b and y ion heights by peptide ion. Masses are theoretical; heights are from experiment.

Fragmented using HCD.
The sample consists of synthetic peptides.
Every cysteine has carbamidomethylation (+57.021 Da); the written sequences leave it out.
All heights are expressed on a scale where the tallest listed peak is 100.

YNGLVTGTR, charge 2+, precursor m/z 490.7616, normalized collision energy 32
175.119 8 y1
276.167 2 y2
278.114 28 b2
333.188 16 y3
335.135 33 b3
434.236 67 y4
448.219 2 b4
533.304 100 y5
646.388 16 y6
703.410 100 y7
817.453 35 y8

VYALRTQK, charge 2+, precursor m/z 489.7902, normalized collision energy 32
147.113 7 y1
263.139 21 b2
334.176 5 b3
358.724 8 y6^2+
376.219 2 y3
440.256 34 y7^2+
532.320 7 y4
603.361 2 b5
645.404 18 y5
716.441 100 y6
832.468 6 b7
879.505 36 y7

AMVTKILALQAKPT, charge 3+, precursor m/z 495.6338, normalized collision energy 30
120.066 14 y1
203.085 46 b2
217.118 100 y2
266.152 1 b5^2+
272.658 4 y5^2+
302.153 5 b3
345.213 16 y3
379.236 2 b7^2+
403.201 5 b4
414.754 1 b8^2+
416.250 25 y4
531.296 3 b5
541.850 15 y10^2+
544.309 32 y5
592.374 16 y11^2+
641.908 24 y12^2+
644.380 12 b6
657.393 17 y6
683.418 7 b13^2+
707.429 3 y13^2+
728.430 16 y7
757.464 11 b7
828.501 21 b8
841.514 18 y8
941.585 4 b9
954.598 13 y9
1082.693 2 y10

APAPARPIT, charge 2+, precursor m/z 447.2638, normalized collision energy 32
120.066 5 y1
169.097 100 b2
240.134 20 b3
327.700 79 y6^2+
330.202 3 y3
363.219 3 y7^2+
411.745 16 y8^2+
486.303 2 y4
557.341 9 y5
654.393 97 y6
725.430 43 y7
822.483 6 y8

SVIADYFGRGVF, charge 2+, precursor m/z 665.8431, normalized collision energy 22
166.086 56 y1
187.108 98 b2
265.155 6 y2
300.192 94 b3
322.176 6 y3
371.229 41 b4
423.219 1 y7^2+
478.277 8 y4
480.732 1 y8^2+
486.256 25 b5
505.259 8 b9^2+
516.251 3 y9^2+
533.769 54 b10^2+
535.299 57 y5
572.793 86 y10^2+
583.304 38 b11^2+
622.327 2 y11^2+
649.319 16 b6
682.367 58 y6
796.388 10 b7
845.430 40 y7
853.409 2 b8
960.457 76 y8
1009.510 15 b9
1031.495 100 y9
1066.532 40 b10
1144.579 48 y10
1165.600 33 b11

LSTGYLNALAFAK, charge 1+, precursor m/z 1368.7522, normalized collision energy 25
365.218 15 y3
436.255 70 y4
522.256 18 b5
549.340 73 y5
620.377 58 y6
635.340 16 b6
734.420 83 y7
749.383 18 b7
820.420 80 b8
847.504 36 y8
933.504 77 b9
1004.541 100 b10
1010.567 15 y9
1067.588 31 y10
1151.609 90 b11
1168.636 31 y11
1222.647 56 b12
1255.668 13 y12

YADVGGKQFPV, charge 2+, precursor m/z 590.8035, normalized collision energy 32
118.086 2 y1
215.139 100 y2
235.108 38 b2
346.174 2 b7^2+
350.135 72 b3
362.207 10 y3
416.240 3 y8^2+
449.203 2 b4
490.266 8 y4
618.361 6 y5
675.382 8 y6
691.341 4 b7
819.400 14 b8
831.472 9 y8
946.499 16 y9
966.468 21 b9
1017.536 7 y10

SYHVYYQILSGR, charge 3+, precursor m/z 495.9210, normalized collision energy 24
175.119 2 y1
216.632 7 y4^2+
232.140 7 y2
273.174 4 y5^2+
319.172 54 y3
388.162 5 b3
407.182 6 b6^2+
432.257 100 y4
471.211 19 b7^2+
487.230 11 b4
527.753 5 b8^2+
545.341 57 y5
650.293 22 b5
673.399 6 y6
813.357 20 b6
941.415 41 b7
1054.499 12 b8

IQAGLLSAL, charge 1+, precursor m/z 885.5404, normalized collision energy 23
242.150 14 b2
370.208 20 b4
403.255 8 y4
483.293 62 b5
573.361 12 y6
596.377 100 b6
644.398 40 y7
683.409 41 b7
754.446 66 b8

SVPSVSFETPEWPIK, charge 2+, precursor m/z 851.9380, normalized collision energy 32
147.113 14 y1
187.108 15 b2
260.197 6 y2
284.160 25 b3
357.250 74 y3
371.193 23 b4
543.329 38 y4
672.372 3 y5
758.888 35 y13^2+
769.424 74 y6
870.472 45 y7
999.515 41 y8
1146.583 38 y9
1160.547 7 b11
1233.615 100 y10
1332.683 27 y11
1419.715 26 y12
1516.768 19 y13